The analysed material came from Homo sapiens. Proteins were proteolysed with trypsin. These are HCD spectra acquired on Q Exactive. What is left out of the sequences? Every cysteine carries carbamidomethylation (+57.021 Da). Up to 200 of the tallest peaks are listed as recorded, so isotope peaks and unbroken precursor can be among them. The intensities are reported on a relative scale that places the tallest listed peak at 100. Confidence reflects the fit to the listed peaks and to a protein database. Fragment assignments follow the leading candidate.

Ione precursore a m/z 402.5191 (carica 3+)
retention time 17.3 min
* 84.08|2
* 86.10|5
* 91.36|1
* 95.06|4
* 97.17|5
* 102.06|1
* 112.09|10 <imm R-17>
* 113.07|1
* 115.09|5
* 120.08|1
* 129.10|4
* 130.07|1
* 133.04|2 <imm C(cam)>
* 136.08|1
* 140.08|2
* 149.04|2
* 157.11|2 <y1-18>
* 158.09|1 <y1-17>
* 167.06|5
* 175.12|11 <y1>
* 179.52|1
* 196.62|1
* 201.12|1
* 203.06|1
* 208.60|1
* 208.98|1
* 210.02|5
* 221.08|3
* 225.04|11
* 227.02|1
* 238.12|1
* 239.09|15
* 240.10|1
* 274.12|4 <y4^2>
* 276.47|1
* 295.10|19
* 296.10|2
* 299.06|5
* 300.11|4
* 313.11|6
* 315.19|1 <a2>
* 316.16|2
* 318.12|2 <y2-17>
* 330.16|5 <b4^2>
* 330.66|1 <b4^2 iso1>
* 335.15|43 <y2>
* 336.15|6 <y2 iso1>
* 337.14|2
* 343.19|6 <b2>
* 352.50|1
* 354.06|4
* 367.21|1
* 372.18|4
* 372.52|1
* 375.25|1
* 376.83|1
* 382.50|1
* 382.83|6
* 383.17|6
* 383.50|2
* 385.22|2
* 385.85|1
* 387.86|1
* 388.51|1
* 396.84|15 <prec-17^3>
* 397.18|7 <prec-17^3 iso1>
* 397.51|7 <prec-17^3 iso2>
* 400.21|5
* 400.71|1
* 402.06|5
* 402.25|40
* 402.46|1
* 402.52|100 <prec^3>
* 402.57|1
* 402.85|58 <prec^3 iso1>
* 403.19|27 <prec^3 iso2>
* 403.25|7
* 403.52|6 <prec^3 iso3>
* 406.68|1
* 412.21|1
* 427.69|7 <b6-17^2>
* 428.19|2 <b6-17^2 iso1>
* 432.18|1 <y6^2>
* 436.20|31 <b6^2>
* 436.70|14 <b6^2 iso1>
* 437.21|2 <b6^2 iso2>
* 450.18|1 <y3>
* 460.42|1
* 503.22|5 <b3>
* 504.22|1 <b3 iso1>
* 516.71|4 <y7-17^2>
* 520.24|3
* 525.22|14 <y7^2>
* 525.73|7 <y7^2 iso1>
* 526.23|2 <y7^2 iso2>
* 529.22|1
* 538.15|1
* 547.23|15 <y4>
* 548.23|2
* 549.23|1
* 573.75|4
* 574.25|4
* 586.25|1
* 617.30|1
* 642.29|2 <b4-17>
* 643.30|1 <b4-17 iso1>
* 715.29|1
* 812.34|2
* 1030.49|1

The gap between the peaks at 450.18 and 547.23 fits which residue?
Gap 97.05: proline (P), residue mass 97.05.

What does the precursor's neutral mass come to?
Mass (neutral) 1204.535 Da, computed as (m/z − 1.00728) × 3.

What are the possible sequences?
RWCRPDCR (0.99)

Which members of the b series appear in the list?
b2, b3, b4 and b6.

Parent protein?
Keratin-associated protein 1-1 (KRTAP1-1, Q07627), residues 117 to 124 (shared; other genes: 1).

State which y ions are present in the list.
y1, y2, y3, y4, y6 and y7.